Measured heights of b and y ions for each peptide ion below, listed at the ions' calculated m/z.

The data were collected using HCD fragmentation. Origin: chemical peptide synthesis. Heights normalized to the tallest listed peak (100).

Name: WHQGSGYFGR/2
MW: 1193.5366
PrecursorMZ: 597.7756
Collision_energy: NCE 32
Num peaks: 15
175.119 7 y1
232.140 3 y2
324.146 75 b2
379.209 4 y3
436.206 1 y8(2+)
452.204 14 b3
504.736 50 y9(2+)
509.226 1 b4
542.272 3 y4
599.294 7 y5
686.326 7 y6
743.347 65 y7
816.342 1 b7
871.406 100 y8
1008.465 7 y9

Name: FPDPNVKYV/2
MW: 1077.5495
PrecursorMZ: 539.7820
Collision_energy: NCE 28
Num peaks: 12
118.086 45 y1
245.128 26 b2
281.150 54 y2
360.155 49 b3
466.248 68 y8(2+)
481.243 33 b8(2+)
670.320 51 b6
719.409 100 y6
798.414 48 b7
834.436 34 y7
931.488 34 y8
961.478 30 b8

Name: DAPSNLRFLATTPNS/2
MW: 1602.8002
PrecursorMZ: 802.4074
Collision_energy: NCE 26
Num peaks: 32
106.050 1 y1
187.071 1 b2
220.093 5 y2
284.124 1 b3
317.146 100 y3
371.156 1 b4
418.193 19 y4
507.772 1 b9(2+)
519.241 2 y5
543.291 1 b10(2+)
590.278 4 y6
593.814 1 b11(2+)
598.283 1 b6
617.333 1 y11(2+)
644.338 1 b12(2+)
692.865 1 b13(2+)
703.362 1 y7
709.375 10 y13(2+)
744.894 1 y14(2+)
749.886 1 b14(2+)
754.384 2 b7
850.430 1 y8
901.453 1 b8
1006.532 2 y9
1014.537 8 b9
1085.574 8 b10
1119.616 1 y10
1186.621 10 b11
1233.659 1 y11
1287.669 36 b12
1320.691 1 y12
1417.743 1 y13

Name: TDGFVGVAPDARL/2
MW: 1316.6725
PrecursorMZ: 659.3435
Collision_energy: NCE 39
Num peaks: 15
217.082 48 b2
274.103 74 b3
288.203 4 y2
359.240 100 y3
421.172 8 b4
474.267 2 y4
520.240 1 b5
571.320 21 y5
577.262 1 b6
642.357 32 y6
741.425 11 y7
798.447 90 y8
897.515 36 y9
1044.584 2 y10
1101.605 5 y11

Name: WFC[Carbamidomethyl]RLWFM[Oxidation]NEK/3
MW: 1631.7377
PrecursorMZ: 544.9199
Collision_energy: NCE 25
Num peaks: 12
147.113 8 y1
334.155 7 b2
342.655 4 y5(2+)
475.229 2 b6(2+)
537.234 5 y4
570.287 6 y8(2+)
650.302 89 y9(2+)
684.302 22 y5
723.836 100 y10(2+)
743.823 13 b10(2+)
763.371 5 b5
870.381 2 y6

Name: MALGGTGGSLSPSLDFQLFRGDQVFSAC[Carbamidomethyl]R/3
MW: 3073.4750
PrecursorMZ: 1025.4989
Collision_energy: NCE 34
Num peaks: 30
175.119 22 y1
203.085 54 b2
316.169 9 b3
335.150 4 y2
373.190 6 b4
406.187 4 y3
430.212 3 b5
493.219 5 y4
640.287 8 y5
671.820 4 y11(2+)
728.362 4 y12(2+)
739.356 8 y6
792.391 5 y13(2+)
865.925 98 y14(2+)
867.414 42 y7
923.439 11 y15(2+)
932.451 3 b11
1023.497 7 y17(2+)
1039.463 9 y9
1072.023 100 y18(2+)
1115.539 77 y19(2+)
1116.535 41 b13
1172.081 34 y20(2+)
1215.597 19 y21(2+)
1244.108 26 y22(2+)
1272.619 52 y23(2+)
1323.142 17 y24(2+)
1351.653 15 y25(2+)
1380.164 34 y26(2+)
1436.706 5 y27(2+)

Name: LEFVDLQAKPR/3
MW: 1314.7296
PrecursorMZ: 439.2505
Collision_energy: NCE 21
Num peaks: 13
243.134 22 b2
272.172 2 y2
356.727 3 y6(2+)
390.202 1 b3
400.267 1 y3
414.240 6 y7(2+)
463.775 11 y8(2+)
471.304 2 y4
537.309 100 y9(2+)
599.362 1 y5
601.830 27 y10(2+)
712.446 1 y6
827.473 2 y7

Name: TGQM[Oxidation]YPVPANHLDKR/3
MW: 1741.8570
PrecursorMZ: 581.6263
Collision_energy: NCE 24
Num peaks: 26
159.076 7 b2
175.119 5 y1
287.135 17 b3
303.214 34 y2
334.696 2 y5(2+)
391.717 3 y6(2+)
434.170 21 b4
475.762 60 y8(2+)
525.296 3 y9(2+)
531.325 3 y4
573.823 100 y10(2+)
597.234 22 b5
655.354 67 y11(2+)
663.319 1 b12(2+)
668.384 2 y5
694.286 3 b6
720.832 13 b13(2+)
728.872 66 y12(2+)
782.427 2 y6
784.880 7 b14(2+)
792.901 6 y13(2+)
793.355 8 b7
821.412 6 y14(2+)
853.464 1 y7
950.517 19 y8
1146.638 2 y10

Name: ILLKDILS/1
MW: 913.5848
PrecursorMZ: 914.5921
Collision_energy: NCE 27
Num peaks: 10
219.134 1 y2
227.175 23 b2
340.259 12 b3
468.354 9 b4
575.340 23 y5
583.381 81 b5
688.424 15 y6
696.465 100 b6
801.508 2 y7
809.549 77 b7

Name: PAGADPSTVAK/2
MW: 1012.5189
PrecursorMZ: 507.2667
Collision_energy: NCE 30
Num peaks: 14
147.113 24 y1
169.097 72 b2
218.150 21 y2
226.119 25 b3
297.156 22 b4
317.218 10 y3
412.183 42 b5
505.298 5 y5
602.351 100 y6
697.315 8 b8
717.378 17 y7
788.415 14 y8
845.436 92 y9
916.473 72 y10

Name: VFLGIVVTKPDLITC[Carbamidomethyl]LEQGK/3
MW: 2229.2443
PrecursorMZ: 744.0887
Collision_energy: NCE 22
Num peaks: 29
147.113 5 y1
204.134 18 y2
332.193 14 y3
360.228 4 b3
367.679 6 y6(2+)
418.203 54 y7(2+)
461.235 22 y4
474.745 13 y8(2+)
479.310 3 b9(2+)
530.334 18 b5
574.320 16 y5
629.402 9 b6
637.326 45 y11(2+)
641.892 12 b12(2+)
698.434 21 b13(2+)
701.374 70 y12(2+)
734.350 39 y6
748.958 13 b14(2+)
829.518 19 b8
835.398 100 y7
885.515 5 b16(2+)
948.482 18 y8
950.037 6 b17(2+)
957.613 11 b9
1014.066 7 b18(2+)
1061.566 7 y9
1273.646 20 y11
1282.777 18 b12
1395.861 9 b13

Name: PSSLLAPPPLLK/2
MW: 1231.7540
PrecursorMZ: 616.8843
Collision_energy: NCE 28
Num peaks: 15
147.113 6 y1
185.092 12 b2
260.197 3 y2
272.124 15 b3
385.208 21 b4
498.292 20 b5
567.386 9 y5
569.329 31 b6
664.439 100 y6
666.382 3 b7
735.476 55 y7
848.560 26 y8
961.644 6 y9
1048.677 10 y10
1135.708 6 y11

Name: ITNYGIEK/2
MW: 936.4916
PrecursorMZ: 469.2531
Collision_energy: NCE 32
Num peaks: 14
147.113 9 y1
215.139 23 b2
276.155 20 y2
305.166 1 y5(2+)
329.182 2 b3
389.239 9 y3
412.711 1 y7(2+)
446.261 31 y4
492.245 1 b4
549.267 7 b5
609.324 31 y5
662.351 1 b6
723.367 70 y6
824.415 100 y7

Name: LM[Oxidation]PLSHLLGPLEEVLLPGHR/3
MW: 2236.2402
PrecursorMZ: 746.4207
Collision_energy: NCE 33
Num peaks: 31
175.119 23 y1
233.630 9 y4(2+)
261.127 34 b2
369.199 4 y3
466.252 100 y4
471.264 2 b4
525.291 1 y9(2+)
538.302 5 b10(2+)
579.336 39 y5
594.844 4 b11(2+)
659.365 9 b12(2+)
692.420 59 y6
695.354 2 b6
723.887 15 b13(2+)
773.421 2 b14(2+)
791.489 21 y7
808.439 5 b7
840.483 5 y15(2+)
883.999 2 y16(2+)
920.531 17 y8
921.523 17 b8
978.544 7 b9
989.068 21 y18(2+)
1049.574 10 y9
1162.658 2 y10
1188.681 5 b11
1259.711 8 y11
1316.732 18 y12
1317.724 11 b12
1429.816 9 y13
1446.766 2 b13